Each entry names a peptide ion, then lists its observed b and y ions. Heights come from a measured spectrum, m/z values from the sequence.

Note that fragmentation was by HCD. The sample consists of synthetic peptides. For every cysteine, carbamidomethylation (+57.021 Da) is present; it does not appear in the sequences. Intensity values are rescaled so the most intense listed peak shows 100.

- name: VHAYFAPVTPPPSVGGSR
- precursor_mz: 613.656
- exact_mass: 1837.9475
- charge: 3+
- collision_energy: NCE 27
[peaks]
1) 237.135 4 <b2>
2) 308.172 3 <b3>
3) 330.177 5 <y7^2>
4) 345.174 2 <b6^2>
5) 376.194 1 <y4>
6) 378.704 30 <y8^2>
7) 393.700 11 <b7^2>
8) 427.230 100 <y9^2>
9) 443.235 2 <b8^2>
10) 471.235 3 <b4>
11) 477.754 7 <y10^2>
12) 493.758 6 <b9^2>
13) 542.285 1 <b10^2>
14) 562.294 2 <y6>
15) 618.303 6 <b5>
16) 659.347 16 <y7>
17) 689.341 42 <b6>
18) 756.400 26 <y8>
19) 786.393 2 <b7>
20) 853.453 38 <y9>
21) 885.462 12 <b8>
22) 954.500 6 <y10>
23) 986.509 12 <b9>
//

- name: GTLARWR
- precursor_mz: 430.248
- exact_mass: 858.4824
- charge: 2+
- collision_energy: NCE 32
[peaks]
1) 159.076 51 <b2>
2) 175.119 100 <y1>
3) 272.160 11 <b3>
4) 294.672 17 <y4^2>
5) 343.198 23 <b4>
6) 351.214 34 <y5^2>
7) 361.198 60 <y2>
8) 401.738 20 <y6^2>
9) 499.299 60 <b5>
10) 517.299 17 <y3>
11) 588.336 26 <y4>
12) 701.421 11 <y5>
//

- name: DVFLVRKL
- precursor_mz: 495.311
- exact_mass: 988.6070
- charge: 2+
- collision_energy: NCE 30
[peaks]
1) 132.102 1 <y1>
2) 215.103 46 <b2>
3) 260.197 4 <y2>
4) 314.729 5 <y5^2>
5) 362.171 23 <b3>
6) 388.263 96 <y6^2>
7) 416.298 13 <y3>
8) 437.797 9 <y7^2>
9) 475.255 4 <b4>
10) 515.366 58 <y4>
11) 628.450 62 <y5>
12) 730.425 3 <b6>
13) 775.519 100 <y6>
14) 858.520 1 <b7>
//

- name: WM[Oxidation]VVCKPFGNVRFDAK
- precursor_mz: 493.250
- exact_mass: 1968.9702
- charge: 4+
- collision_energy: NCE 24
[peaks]
1) 147.113 12 <y1>
2) 218.150 94 <y2>
3) 334.122 24 <b2>
4) 384.205 24 <y10^3>
5) 433.190 12 <b3>
6) 480.245 12 <y4>
7) 513.270 29 <y13^3>
8) 532.259 6 <b4>
9) 546.292 100 <y14^3>
10) 575.804 100 <y10^2>
11) 584.950 94 <b14^3>
12) 595.304 94 <y15^3>
13) 608.629 18 <b15^3>
14) 719.867 6 <y12^2>
//

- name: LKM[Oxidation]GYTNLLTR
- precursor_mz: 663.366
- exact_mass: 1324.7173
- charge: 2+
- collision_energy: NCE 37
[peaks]
1) 175.119 24 <y1>
2) 242.186 20 <b2>
3) 276.167 8 <y2>
4) 389.251 7 <y3>
5) 502.335 5 <y4>
6) 542.776 1 <y9^2>
7) 606.824 5 <y10^2>
8) 616.378 14 <y5>
9) 710.354 1 <b6>
10) 717.425 36 <y6>
11) 880.489 15 <y7>
12) 937.510 100 <y8>
13) 1084.546 24 <y9>
//

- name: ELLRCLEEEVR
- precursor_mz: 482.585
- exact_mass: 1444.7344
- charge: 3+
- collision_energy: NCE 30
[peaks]
1) 175.119 26 <y1>
2) 243.134 8 <b2>
3) 274.187 56 <y2>
4) 336.679 1 <b5^2>
5) 403.230 36 <y3>
6) 532.273 100 <y4>
7) 545.769 41 <y8^2>
8) 602.311 98 <y9^2>
9) 658.853 15 <y10^2>
10) 661.315 80 <y5>
11) 672.350 8 <b5>
12) 774.399 5 <y6>
13) 785.434 4 <b6>
14) 914.476 2 <b7>
15) 934.430 5 <y7>
//

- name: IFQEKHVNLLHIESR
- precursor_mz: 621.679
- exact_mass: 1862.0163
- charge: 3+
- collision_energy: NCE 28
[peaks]
1) 175.119 40 <y1>
2) 261.160 44 <b2>
3) 262.151 42 <y2>
4) 321.172 56 <y5^2>
5) 377.714 18 <y6^2>
6) 389.218 11 <b3>
7) 391.194 22 <y3>
8) 491.277 18 <y8^2>
9) 498.767 27 <b8^2>
10) 504.278 47 <y4>
11) 518.261 9 <b4>
12) 540.812 16 <y9^2>
13) 555.309 36 <b9^2>
14) 609.341 58 <y10^2>
15) 611.851 18 <b10^2>
16) 641.337 100 <y5>
17) 646.356 9 <b5>
18) 673.389 33 <y11^2>
19) 680.380 31 <b11^2>
20) 736.922 18 <b12^2>
21) 737.910 64 <y12^2>
22) 754.421 31 <y6>
23) 801.444 16 <b13^2>
24) 801.939 87 <y13^2>
25) 867.505 9 <y7>
26) 875.473 53 <y14^2>
27) 882.483 9 <b7>
28) 981.548 27 <y8>
29) 1080.616 16 <y9>
//

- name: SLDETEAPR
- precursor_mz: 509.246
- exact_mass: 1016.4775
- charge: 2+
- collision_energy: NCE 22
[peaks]
1) 201.123 41 <b2>
2) 272.172 10 <y2>
3) 316.150 15 <b3>
4) 343.209 11 <y3>
5) 409.188 5 <y7^2>
6) 445.193 5 <b4>
7) 465.730 3 <y8^2>
8) 472.251 15 <y4>
9) 546.241 3 <b5>
10) 573.299 26 <y5>
11) 675.283 2 <b6>
12) 702.342 18 <y6>
13) 746.320 2 <b7>
14) 817.369 100 <y7>
//

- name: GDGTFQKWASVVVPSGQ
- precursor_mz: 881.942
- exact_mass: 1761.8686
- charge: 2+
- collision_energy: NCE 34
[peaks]
1) 147.076 10 <y1>
2) 204.098 16 <y2>
3) 291.130 15 <y3>
4) 331.125 1 <b4>
5) 388.183 100 <y4>
6) 478.193 2 <b5>
7) 487.251 11 <y5>
8) 606.252 2 <b6>
9) 734.347 4 <b7>
10) 920.426 5 <b8>
11) 991.463 5 <b9>
12) 1078.495 3 <b10>
13) 1177.564 5 <b11>
14) 1276.632 5 <b12>
15) 1375.700 4 <b13>
//

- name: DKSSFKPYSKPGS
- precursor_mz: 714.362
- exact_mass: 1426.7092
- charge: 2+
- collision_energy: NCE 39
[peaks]
1) 106.050 3 <y1>
2) 163.071 2 <y2>
3) 244.129 21 <b2>
4) 260.124 100 <y3>
5) 331.161 16 <b3>
6) 388.219 10 <y4>
7) 418.193 8 <b4>
8) 432.235 5 <y8^2>
9) 475.251 5 <y5>
10) 565.262 8 <b5>
11) 592.801 1 <y11^2>
12) 638.314 3 <y6>
13) 656.848 2 <y12^2>
14) 693.357 12 <b6>
15) 735.367 24 <y7>
16) 790.409 2 <b7>
17) 863.462 5 <y8>
18) 953.473 2 <b8>
19) 1010.531 2 <y9>
20) 1040.505 2 <b9>
21) 1097.563 2 <y10>
22) 1168.600 4 <b10>
23) 1184.595 2 <y11>
//

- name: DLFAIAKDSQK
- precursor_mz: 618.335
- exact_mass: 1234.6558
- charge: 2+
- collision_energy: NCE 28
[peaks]
1) 147.113 17 <y1>
2) 229.118 56 <b2>
3) 275.171 3 <y2>
4) 362.203 23 <y3>
5) 376.187 63 <b3>
6) 395.227 9 <y7^2>
7) 430.745 24 <y8^2>
8) 447.224 63 <b4>
9) 477.230 14 <y4>
10) 504.280 100 <y9^2>
11) 560.308 12 <b5>
12) 560.822 17 <y10^2>
13) 605.325 24 <y5>
14) 631.345 5 <b6>
15) 676.362 82 <y6>
16) 789.446 56 <y7>
17) 860.484 60 <y8>
18) 874.467 11 <b8>
19) 961.499 3 <b9>
20) 1007.552 41 <y9>
21) 1089.557 4 <b10>
//

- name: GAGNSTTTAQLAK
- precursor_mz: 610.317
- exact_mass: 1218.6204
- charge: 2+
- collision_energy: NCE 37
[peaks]
1) 129.066 66 <b2>
2) 147.113 37 <y1>
3) 186.087 17 <b3>
4) 218.150 49 <y2>
5) 300.130 10 <b4>
6) 331.234 44 <y3>
7) 366.716 1 <y7^2>
8) 387.162 8 <b5>
9) 459.293 27 <y4>
10) 530.330 43 <y5>
11) 631.377 60 <y6>
12) 732.425 100 <y7>
13) 833.473 57 <y8>
14) 920.505 39 <y9>
15) 1034.548 3 <y10>
16) 1091.569 8 <y11>
//

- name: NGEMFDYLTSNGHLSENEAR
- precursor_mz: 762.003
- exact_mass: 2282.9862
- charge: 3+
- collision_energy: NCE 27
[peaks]
1) 172.072 38 <b2>
2) 175.119 3 <y1>
3) 246.156 14 <y2>
4) 301.114 70 <b3>
5) 432.155 8 <b4>
6) 489.242 4 <y4>
7) 563.765 8 <y10^2>
8) 607.281 17 <y11^2>
9) 618.284 4 <y5>
10) 657.805 39 <y12^2>
11) 705.316 25 <y6>
12) 714.347 28 <y13^2>
13) 795.879 39 <y14^2>
14) 818.400 13 <y7>
15) 853.392 66 <y15^2>
16) 926.927 100 <y16^2>
17) 955.459 5 <y8>
18) 992.447 75 <y17^2>
19) 1012.481 8 <y9>
20) 1056.968 17 <y18^2>
21) 1085.479 9 <y19^2>
22) 1126.524 8 <y10>
23) 1213.556 10 <y11>
24) 1314.603 17 <y12>
//

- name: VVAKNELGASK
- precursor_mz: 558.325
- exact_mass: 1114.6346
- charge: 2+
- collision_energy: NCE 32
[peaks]
1) 147.113 57 <y1>
2) 199.144 48 <b2>
3) 234.145 25 <y2>
4) 270.181 6 <b3>
5) 305.182 5 <y3>
6) 362.203 20 <y4>
7) 423.738 21 <y8^2>
8) 459.256 66 <y9^2>
9) 475.287 17 <y5>
10) 508.790 35 <y10^2>
11) 604.330 14 <y6>
12) 641.362 3 <b6>
13) 718.373 65 <y7>
14) 846.468 33 <y8>
15) 882.504 5 <b9>
16) 917.505 100 <y9>
17) 969.536 5 <b10>
18) 1016.573 7 <y10>
//